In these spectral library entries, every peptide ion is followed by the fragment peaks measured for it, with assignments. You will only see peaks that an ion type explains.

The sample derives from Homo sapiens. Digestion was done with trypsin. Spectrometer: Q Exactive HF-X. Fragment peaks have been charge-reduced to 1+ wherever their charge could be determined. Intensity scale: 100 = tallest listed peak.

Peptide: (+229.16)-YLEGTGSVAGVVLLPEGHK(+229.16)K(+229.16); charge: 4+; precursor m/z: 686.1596
102.055 2 E immonium
110.072 5 H immonium
136.076 4 Y immonium
157.098 2 internal GV
185.166 4 internal VL-CO
199.109 2 internal PE-CO
199.145 2 internal VV
211.145 2 internal LP
213.161 5 internal VL
227.103 2 internal PE
228.135 5 internal VAG
230.171 23 whole tag
256.167 8 internal GVV
327.204 3 internal VAGV
369.251 3 internal GVVL
376.277 10 y1
393.235 5 b1
506.319 5 b2
635.362 9 b3
692.385 6 b4
733.536 4 y2
775.421 5 b5-H2O
793.432 7 b5
832.444 7 b6-H2O
850.454 7 b6
870.595 3 y3
909.490 5 a7
919.476 26 b7-H2O
927.617 16 y4
937.487 20 b7
1018.544 10 b8-H2O
1036.556 6 b8
1056.660 5 y5
1107.592 6 b9
1135.702 2 y6-H2O
1146.603 2 b10-H2O
1153.714 100 y6
1164.614 14 b10
1263.683 2 b11
1266.798 21 y7
1379.883 12 y8
1478.951 9 y9
1635.043 3 y11
Confidence: near certain

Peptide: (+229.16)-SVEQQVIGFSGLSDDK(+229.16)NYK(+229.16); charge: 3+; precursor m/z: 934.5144
101.071 7 Q immonium
120.081 11 F immonium
136.076 5 Y immonium
200.140 3 internal QV-CO
228.135 3 internal QV
230.171 81 whole tag
240.098 6 internal EQ-H2O
257.125 6 internal QQ
258.109 3 internal EQ
289.208 6 a1
317.203 27 b1
376.277 19 y1
388.276 10 a2
416.272 22 b2
517.319 6 a3
539.340 11 y2
545.315 35 b3
645.379 5 a4
653.384 9 y3
673.373 29 b4
773.438 10 a5
801.433 55 b5
872.507 5 a6
900.501 41 b6
1010.642 60 y4
1013.586 19 b7
1070.607 10 b8
1125.670 33 y5
1217.674 5 b9
1240.697 7 y6
1327.730 16 y7
1440.812 4 y8
1497.836 12 y9
1584.868 17 y10
1731.936 6 y11
1788.958 31 y12
1791.898 3 b15
1902.042 20 y13
2001.112 7 y14
2801.537 100 p
Confidence: near certain

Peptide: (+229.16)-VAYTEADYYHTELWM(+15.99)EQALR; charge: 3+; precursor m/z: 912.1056
101.071 3 Q immonium
102.055 7 E immonium
110.072 100 H immonium
136.076 91 Y immonium
158.093 4 y1-NH3
159.092 7 W immonium
175.120 26 y1
213.088 3 internal TE-H2O
221.104 4 internal HT-H2O
230.171 50 whole tag
231.098 6 internal TE
239.115 10 internal HT
273.136 4 internal YH-CO
288.204 4 y2
301.131 12 internal YH
301.245 12 a1
329.240 21 b1
359.241 4 y3
400.277 19 b2
487.301 11 y4
563.341 20 b3
616.344 8 y5
646.378 8 b4-H2O
664.389 14 b4
699.381 12 y6-CH4SO
775.421 11 b5-H2O
793.432 23 b5
864.469 11 b6
885.461 23 y7-CH4SO
949.459 4 y7
961.481 6 b7-H2O
979.497 86 b7
998.546 17 y8-CH4SO
1114.566 8 a8
1127.589 22 y9-CH4SO
1142.561 35 b8
1191.590 4 y9
1228.636 40 y10-CH4SO
1277.629 7 a9
1292.634 6 y10
1305.624 22 b9
1365.696 20 y11-CH4SO
1442.684 7 b10
1525.727 10 b11-H2O
1528.759 3 y12-CH4SO
1543.734 7 b11
1654.766 9 b12-H2O
1672.779 9 b12
1785.860 5 b13
Confidence: near certain

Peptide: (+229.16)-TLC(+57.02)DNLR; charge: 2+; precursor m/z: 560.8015
112.087 7 R-NH3 immonium
133.043 10 C(cam) immonium
158.093 11 y1-NH3
175.119 43 y1
230.171 100 whole tag
271.176 4 y2-NH3
288.205 5 y2
303.224 4 a1
331.219 9 b1
385.220 4 y3-NH3
402.247 20 y3
444.302 10 b2
604.334 4 b3
719.361 17 b4
790.389 3 y6
833.404 9 b5
1120.600 38 p
Confidence: near certain